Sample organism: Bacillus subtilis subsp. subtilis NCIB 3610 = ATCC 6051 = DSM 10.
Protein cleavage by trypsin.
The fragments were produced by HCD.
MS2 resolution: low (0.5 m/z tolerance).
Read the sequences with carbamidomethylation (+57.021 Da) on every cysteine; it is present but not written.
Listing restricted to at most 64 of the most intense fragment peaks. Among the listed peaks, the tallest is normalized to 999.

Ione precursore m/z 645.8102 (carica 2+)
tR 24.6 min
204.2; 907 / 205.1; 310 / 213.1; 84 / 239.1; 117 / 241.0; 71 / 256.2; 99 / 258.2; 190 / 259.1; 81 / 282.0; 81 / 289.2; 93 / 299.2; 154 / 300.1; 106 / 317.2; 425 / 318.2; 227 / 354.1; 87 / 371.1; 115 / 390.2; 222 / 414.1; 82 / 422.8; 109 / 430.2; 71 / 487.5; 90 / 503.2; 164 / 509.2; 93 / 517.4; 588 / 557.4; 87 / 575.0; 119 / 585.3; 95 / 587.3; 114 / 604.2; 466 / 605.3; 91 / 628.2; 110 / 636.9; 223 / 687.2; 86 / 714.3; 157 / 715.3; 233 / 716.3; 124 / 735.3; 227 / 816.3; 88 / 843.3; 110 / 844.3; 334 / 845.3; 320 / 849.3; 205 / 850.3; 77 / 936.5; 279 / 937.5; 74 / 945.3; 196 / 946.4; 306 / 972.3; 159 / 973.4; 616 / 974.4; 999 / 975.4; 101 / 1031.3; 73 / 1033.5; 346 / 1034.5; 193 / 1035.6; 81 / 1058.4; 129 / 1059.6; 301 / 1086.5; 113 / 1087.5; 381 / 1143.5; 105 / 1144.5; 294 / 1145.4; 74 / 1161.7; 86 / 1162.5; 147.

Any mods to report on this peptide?
The answer is no.

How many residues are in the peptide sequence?
Number of residues: 12.

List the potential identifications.
AADPSNMTITNR
Confidence: very high
Also possible: none

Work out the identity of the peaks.
y2 +NR 289.2
y3 +T 390.2
y4 +I 503.2
y5 +T 604.2
y6 +M 735.3
y7 +N 849.3
y8 +S 936.5
y9 +P 1033.5
y9²⁺ 517.4
y10²⁺ +D 575.0
b3 +AAD 258.2
b7 687.2
y5-NH3 587.3
b3-NH3 241.0
a5 414.1
p-H2O²⁺ 636.9
y5 M+1 605.3
y7 M+1 850.3
y8 M+1 937.5
y9 M+1 1034.5

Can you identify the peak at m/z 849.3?
m/z 849.3 is labelled y7, which refers to the last 7 residues (NMTITNR), charge 1+.

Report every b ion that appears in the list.
b3 and b7.